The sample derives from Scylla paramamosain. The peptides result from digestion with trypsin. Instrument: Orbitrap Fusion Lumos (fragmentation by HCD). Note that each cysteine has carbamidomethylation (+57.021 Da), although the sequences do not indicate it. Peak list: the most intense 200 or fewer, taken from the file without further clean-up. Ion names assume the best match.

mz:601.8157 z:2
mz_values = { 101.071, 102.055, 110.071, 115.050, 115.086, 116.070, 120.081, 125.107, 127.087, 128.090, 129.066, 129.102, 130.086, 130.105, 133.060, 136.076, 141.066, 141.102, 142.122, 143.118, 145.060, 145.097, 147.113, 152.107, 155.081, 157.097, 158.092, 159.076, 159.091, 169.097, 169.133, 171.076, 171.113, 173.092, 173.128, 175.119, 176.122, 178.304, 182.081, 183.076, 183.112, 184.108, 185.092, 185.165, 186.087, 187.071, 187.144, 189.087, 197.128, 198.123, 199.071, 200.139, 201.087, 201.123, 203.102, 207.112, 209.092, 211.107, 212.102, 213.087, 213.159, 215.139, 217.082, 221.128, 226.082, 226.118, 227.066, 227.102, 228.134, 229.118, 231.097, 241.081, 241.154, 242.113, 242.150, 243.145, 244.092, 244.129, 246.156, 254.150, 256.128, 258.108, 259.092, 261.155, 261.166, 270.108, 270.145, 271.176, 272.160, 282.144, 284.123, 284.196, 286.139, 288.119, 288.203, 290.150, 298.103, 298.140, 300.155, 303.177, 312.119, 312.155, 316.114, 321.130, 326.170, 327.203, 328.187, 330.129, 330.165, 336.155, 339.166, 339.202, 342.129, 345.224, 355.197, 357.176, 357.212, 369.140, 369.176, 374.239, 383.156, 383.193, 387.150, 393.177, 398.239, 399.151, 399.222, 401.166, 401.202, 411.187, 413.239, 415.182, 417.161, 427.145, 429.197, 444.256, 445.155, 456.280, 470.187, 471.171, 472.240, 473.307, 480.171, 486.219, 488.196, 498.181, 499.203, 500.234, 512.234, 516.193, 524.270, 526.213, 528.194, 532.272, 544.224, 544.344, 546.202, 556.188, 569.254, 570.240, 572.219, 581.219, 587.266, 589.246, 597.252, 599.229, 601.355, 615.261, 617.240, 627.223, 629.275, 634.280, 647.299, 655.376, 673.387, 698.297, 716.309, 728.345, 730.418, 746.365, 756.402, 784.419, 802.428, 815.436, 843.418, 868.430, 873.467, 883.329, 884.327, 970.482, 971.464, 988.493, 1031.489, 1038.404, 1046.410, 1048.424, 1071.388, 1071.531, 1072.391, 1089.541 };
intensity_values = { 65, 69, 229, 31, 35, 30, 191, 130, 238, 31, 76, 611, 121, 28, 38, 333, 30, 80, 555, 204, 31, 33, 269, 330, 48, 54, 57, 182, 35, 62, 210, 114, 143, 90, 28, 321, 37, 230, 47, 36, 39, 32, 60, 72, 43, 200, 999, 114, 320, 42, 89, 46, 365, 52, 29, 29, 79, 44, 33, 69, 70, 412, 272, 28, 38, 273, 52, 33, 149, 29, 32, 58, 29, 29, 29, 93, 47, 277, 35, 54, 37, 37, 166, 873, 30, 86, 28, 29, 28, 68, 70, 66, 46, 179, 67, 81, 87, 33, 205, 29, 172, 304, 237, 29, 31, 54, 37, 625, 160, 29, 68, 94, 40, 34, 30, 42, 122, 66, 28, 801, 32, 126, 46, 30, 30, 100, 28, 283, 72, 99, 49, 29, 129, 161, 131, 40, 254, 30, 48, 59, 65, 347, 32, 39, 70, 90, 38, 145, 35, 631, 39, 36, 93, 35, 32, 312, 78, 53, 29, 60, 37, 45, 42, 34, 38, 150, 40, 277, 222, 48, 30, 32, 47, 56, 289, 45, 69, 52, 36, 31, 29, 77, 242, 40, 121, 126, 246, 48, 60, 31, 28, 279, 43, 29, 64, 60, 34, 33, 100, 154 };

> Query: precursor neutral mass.
Result 1201.617 Da; calc: (m/z − 1.00728) × 2.

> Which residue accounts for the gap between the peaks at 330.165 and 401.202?
That is a gap of 71.037, so it matches alanine (A) (residue mass 71.037).

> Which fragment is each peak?
y(1) (147.113); y(2) (261.155); y(3) (374.239); y(4) (473.307); y(5) (544.344); y(6) (673.387); y(7) (802.428); y(8) (873.467); y(9) (988.493); y(10) (1089.541); b(2) (215.139); b(3) (330.165); b(4) (401.202); y(1)-H2O (129.102); y(1)-NH3 (130.086); y(2)-H2O (243.145); y(2)-NH3 (244.129); y(3)-NH3 (357.212); y(4)-NH3 (456.280); y(6)-H2O (655.376); y(7)-H2O (784.419); y(9)-H2O (970.482); y(9)-NH3 (971.464); y(10)-H2O (1071.531); b(2)-H2O (197.128); b(3)-H2O (312.155); b(4)-H2O (383.193); b(5)-H2O (512.234); a(2) (187.144); int. TDA-H2O (270.108); int. EAV-H2O (282.144); int. AVL (284.196); int. TDA (288.119); int. DAE-H2O (298.103); int. EAV (300.155); int. AEE-H2O (312.119); int. DAE (316.114); int. VLN (327.203); int. AEE (330.129); int. AVLN (398.239); int. AEEA (401.166); int. EAVL (413.239); int. TDAE (417.161); int. EEAV (429.197); int. DAEE (445.155); imm E (102.055); y(1)-H2O iso1 (130.105)

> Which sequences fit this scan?
LTDAEEAVLNK, 99%

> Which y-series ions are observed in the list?
y1, y2, y3, y4, y5, y6, y7, y8, y9 and y10.

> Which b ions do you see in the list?
b2, b3 and b4.

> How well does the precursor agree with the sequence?
Against the calculated m/z of 601.8168, the error is -1.8 ppm.

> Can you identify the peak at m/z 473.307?
The peak at m/z 473.307 is y(4): the last 4 residues (VLNK), charge 1+.